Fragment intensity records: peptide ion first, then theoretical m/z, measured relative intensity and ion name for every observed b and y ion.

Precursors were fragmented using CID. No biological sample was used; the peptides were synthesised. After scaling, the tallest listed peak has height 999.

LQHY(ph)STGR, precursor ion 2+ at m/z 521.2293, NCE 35
175.119  30 (y1) | 232.140  30 (y2) | 242.150  70 (b2) | 333.188  20 (y3) | 379.209  80 (b3) |
400.658  999 (y6^2) | 420.220  80 (y4) | 464.687  20 (y7^2) | 622.238  40 (b4) | 663.250  180 (y5) |
800.309  450 (y6) | 810.318  10 (b6) | 867.340  20 (b7)

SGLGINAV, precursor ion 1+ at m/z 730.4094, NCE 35
258.145  20 (b3) | 303.166  50 (y3) | 315.166  70 (b4) | 416.250  40 (y4) | 428.250  420 (b5) |
473.272  80 (y5) | 542.293  270 (b6) | 586.356  120 (y6) | 613.330  999 (b7)

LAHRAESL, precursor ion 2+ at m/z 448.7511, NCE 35
185.128  40 (b2) | 219.134  80 (y2) | 322.187  50 (b3) | 339.688  130 (b6^2) | 348.177  50 (y3) |
356.690  999 (y6^2) | 383.204  250 (b7^2) | 392.209  260 (y7^2) | 419.214  10 (y4) | 478.288  40 (b4) |
549.326  30 (b5) | 575.315  100 (y5) | 678.368  130 (b6) | 712.374  140 (y6) | 765.400  20 (b7) |
783.411  40 (y7)

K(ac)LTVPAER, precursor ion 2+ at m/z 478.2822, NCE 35
175.119  30 (y1) | 284.197  380 (b2) | 375.199  10 (y3) | 385.245  170 (b3) | 472.251  639 (y4) |
484.313  40 (b4) | 571.320  190 (y5) | 672.367  999 (y6) | 781.445  10 (b7) | 785.452  40 (y7)

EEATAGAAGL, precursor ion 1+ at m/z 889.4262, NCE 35
330.130  40 (b3) | 388.219  67 (y5) | 459.256  108 (y6) | 502.214  81 (b5) | 559.236  67 (b6) |
560.304  149 (y7) | 630.273  500 (b7) | 631.341  162 (y8) | 701.310  999 (b8) | 758.332  432 (b9) |
760.384  13 (y9)

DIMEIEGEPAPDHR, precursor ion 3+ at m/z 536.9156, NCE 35
229.118  130 (b2) | 312.178  20 (y2) | 346.677  50 (y6^2) | 360.159  30 (b3) | 411.199  30 (y7^2) |
439.709  70 (y8^2) | 489.201  70 (b4) | 504.231  120 (y9^2) | 524.258  70 (y4) | 560.773  180 (y10^2) |
602.285  40 (b5) | 625.294  340 (y11^2) | 690.814  999 (y12^2) | 731.328  40 (b6) | 788.349  30 (b7) |
821.390  50 (y7) | 917.392  20 (b8)

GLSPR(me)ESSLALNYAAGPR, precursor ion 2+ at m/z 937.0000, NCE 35
272.172  20 (y2) | 329.193  60 (y3) | 400.230  100 (y4) | 466.751  20 (y9^2) | 471.267  140 (y5) |
506.775  50 (b10^2) | 523.293  30 (y10^2) | 525.314  110 (b5) | 563.317  20 (b11^2) | 566.809  40 (y11^2) |
620.338  30 (b12^2) | 634.331  170 (y6) | 654.357  130 (b6) | 674.846  80 (y13^2) | 701.870  50 (b13^2) |
737.388  90 (b14^2) | 741.389  90 (b7) | 748.374  390 (y7) | 759.905  20 (y14^2) | 801.418  30 (b16^2) |
808.431  779 (y15^2) | 828.421  330 (b8) | 849.944  80 (b17^2) | 851.947  310 (y16^2) | 861.458  360 (y8) |
908.489  509 (y17^2) | 932.495  150 (y9) | 941.505  40 (b9) | 1012.542  110 (b10) | 1045.579  410 (y10) |
1125.626  140 (b11) | 1132.611  390 (y11) | 1219.643  999 (y12) | 1239.669  250 (b12) | 1348.686  749 (y13) |
1402.733  150 (b13) | 1473.770  270 (b14) | 1518.802  10 (y14) | 1544.807  340 (b15) | 1601.828  190 (b16) |
1698.881  70 (b17) | 1702.887  20 (y16)